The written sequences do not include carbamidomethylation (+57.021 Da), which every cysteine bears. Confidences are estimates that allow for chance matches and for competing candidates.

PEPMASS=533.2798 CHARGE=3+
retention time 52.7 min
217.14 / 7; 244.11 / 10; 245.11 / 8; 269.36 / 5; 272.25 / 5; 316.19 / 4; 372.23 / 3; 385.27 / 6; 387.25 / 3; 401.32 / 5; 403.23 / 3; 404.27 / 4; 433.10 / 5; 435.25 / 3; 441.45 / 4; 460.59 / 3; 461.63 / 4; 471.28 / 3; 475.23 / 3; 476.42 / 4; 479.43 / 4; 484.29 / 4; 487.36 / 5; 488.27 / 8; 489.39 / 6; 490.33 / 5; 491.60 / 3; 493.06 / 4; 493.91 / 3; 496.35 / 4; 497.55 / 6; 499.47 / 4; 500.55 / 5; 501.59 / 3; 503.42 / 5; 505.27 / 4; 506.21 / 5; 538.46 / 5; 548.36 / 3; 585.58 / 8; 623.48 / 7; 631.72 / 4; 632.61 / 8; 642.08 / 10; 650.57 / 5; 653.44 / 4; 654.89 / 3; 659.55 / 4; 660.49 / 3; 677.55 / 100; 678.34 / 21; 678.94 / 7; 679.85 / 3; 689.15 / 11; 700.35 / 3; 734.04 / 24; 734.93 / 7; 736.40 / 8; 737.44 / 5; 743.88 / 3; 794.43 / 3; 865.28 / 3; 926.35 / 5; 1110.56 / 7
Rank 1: MLAISDISASLHDPK [0.99]
Elemental formula: C69H116N18O23S | Precursor error: -0.4 ppm | Backbone bonds with an ion: 5 of 14 | Source protein: Glutamate dehydrogenase (TCDM_03103, V5B4M0) | Residues: 666-680 | Precursor neutral mass: 1596.818 Da
Labelled peaks:
ion	m/z
y2	244.11
y4	496.35
y12++	642.08
y13++	677.55
y14++	734.04
b3	316.19
a2	217.14
a5	488.27

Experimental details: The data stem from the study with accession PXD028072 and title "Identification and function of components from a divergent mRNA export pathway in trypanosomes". Origin (species): Trypanosoma cruzi Dm28c. Sample details: strain: Dm28c; genotype: wild type. The sample was digested using trypsin. Data acquired on LTQ Orbitrap XL ETD. Fragment masses are of low resolution, good to about 0.5 m/z.